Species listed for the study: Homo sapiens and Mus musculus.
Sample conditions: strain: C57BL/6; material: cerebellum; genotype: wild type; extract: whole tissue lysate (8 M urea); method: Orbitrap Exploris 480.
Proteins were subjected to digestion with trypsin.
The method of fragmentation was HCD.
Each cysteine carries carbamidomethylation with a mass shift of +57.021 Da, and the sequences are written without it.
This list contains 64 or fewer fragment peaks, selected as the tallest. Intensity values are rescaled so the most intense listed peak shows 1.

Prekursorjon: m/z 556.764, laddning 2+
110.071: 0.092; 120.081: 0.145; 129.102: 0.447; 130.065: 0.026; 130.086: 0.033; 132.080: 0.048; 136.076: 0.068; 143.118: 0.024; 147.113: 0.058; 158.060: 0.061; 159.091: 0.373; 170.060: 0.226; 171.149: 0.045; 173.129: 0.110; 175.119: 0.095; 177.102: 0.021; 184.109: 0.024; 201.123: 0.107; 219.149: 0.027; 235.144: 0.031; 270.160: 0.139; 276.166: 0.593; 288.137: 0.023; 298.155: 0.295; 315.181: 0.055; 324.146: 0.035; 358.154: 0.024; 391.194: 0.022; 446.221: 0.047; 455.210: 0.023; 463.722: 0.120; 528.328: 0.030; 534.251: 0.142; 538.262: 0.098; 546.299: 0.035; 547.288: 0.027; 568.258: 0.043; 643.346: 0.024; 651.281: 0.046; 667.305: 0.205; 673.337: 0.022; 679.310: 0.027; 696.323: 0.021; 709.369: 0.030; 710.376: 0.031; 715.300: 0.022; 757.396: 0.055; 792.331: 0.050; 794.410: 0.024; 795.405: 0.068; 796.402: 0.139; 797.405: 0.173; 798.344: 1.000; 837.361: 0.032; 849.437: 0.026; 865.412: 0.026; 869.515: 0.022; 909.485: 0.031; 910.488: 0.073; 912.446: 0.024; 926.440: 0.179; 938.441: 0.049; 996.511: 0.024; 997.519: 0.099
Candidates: {"WKMEFDTR": 0.99}
Modifications: none; Molecular formula: C50H73N13O14S; Calculated monoisotopic mass: 1111.5121 Da; Explained intensity: 52%; Backbone bonds with an ion: 7 of 7; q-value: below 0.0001; Precursor neutral mass: 1111.513 Da; Residues the ladder does not order: none
Assigned peaks: y1 (175.119), y2 (276.166), y3 (391.194), y4 (538.262), y5 (667.305), y6 (798.344), y7 (926.440), y7++ (463.722), b2 (315.181), b3 (446.221), b4++ (288.137), b6 (837.361), y7-NH3++ (455.210), b2-NH3 (298.155), immonium F (120.081), immonium W (159.091)